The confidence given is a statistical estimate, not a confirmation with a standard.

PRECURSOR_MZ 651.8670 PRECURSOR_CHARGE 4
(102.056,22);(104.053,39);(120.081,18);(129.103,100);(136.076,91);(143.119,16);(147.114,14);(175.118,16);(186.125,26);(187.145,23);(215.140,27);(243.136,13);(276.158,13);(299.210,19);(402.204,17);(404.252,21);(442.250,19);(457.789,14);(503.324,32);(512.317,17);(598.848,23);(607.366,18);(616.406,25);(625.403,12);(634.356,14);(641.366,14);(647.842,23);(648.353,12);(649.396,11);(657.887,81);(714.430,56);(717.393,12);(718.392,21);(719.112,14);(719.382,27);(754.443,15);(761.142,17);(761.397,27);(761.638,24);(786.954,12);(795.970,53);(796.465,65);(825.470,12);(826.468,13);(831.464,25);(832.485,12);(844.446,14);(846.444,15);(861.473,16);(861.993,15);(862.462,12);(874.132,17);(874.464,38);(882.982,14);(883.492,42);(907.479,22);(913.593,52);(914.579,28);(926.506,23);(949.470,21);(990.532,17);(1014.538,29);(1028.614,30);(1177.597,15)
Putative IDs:
1. IGKNVLEEMYLTGKDPSLIVKEK - 0.99
PTMs: none
Formula: C117H198N28O36S
Precursor mass error: +5.5 ppm
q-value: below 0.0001
Stretches of unproven order: I1-K3, N4-V5, G13-K14, P16-L18
Fragment matches:
- y1, 147.114
- y2, 276.158
- y3, 404.252
- y4, 503.324
- y5, 616.406
- y8, 913.593
- y9, 1028.614
- y11^2, 607.366
- y12^2, 657.887
- y13^2, 714.430
- y14^2, 795.970
- y15^2, 861.473
- y17^2, 990.532
- b3, 299.210
- b5, 512.317
- b6, 625.403
- b7, 754.443
- b8, 883.492
- b8^2, 442.250
- b9, 1014.538
- b10, 1177.597
- b15^2, 846.444
- y1-H2O, 129.103
- y11-NH3^2, 598.848
- y14-H2O^2, 786.954
- a2, 143.119
- int. GK, 186.125
- int. LT-CO, 187.145
- int. LT, 215.140
- int. LE, 243.136
- immonium E, 102.056
- immonium M, 104.053
- immonium Y, 136.076
- y14^2 isotope, 796.465

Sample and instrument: Organism(s): Acididesulfobacillus acetoxydans. Recorded for this sample: strain: DSM 29876; material: cells; medium: anoxic basal medium with glycerol and yeast extract; time: mid-exponential phase; treatment: nitrate as electron acceptor (20 mM nitrate). The peptides result from digestion with trypsin. Instrument used: Orbitrap Exploris 480. Fragmentation used: HCD.